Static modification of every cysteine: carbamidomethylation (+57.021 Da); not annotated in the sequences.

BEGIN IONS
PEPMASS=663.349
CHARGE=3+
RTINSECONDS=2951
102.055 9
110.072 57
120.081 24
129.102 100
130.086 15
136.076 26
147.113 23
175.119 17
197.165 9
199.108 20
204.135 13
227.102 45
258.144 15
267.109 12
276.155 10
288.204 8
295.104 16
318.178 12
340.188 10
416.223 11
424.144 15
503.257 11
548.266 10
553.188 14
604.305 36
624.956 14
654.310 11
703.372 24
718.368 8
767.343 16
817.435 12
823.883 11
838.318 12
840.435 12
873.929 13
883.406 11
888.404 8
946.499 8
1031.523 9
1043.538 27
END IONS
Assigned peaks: 147.113 (y1 +K) | 204.135 (y2 +G) | 318.178 (y3 +N) | 548.266 (y5 +TE) | 718.368 (y7 +GL) | 817.435 (y8 +V) | 1043.538 (y10 +PE) | 873.929 (y16++) | 129.102 (y1-H2O) | 130.086 (y1-NH3) | 102.055 (imm(E)) | 110.072 (imm(H)) | 120.081 (imm(F)) | 136.076 (imm(Y))
Likeliest peptide: KLYGAQFHPEVGLTENGK, probability 99%
Elemental formula: C90H138N24O27
Calculated monoisotopic mass: 1987.0163 Da
Intensity explained: 47%
Backbone bonds with an ion: 8 of 17
Protein's organism: Homo sapiens
Neutral mass: 1987.025 Da
Residues the ladder does not order: K1-L2, Y3-H8, P9-E10, G12-L13, T14-E15

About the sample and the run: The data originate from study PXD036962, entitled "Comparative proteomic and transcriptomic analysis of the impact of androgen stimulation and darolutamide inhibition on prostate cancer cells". The origin of the sample is Homo sapiens. Proteolysis was carried out with trypsin. Fragmentation was carried out by HCD, with Q Exactive Plus as the instrument.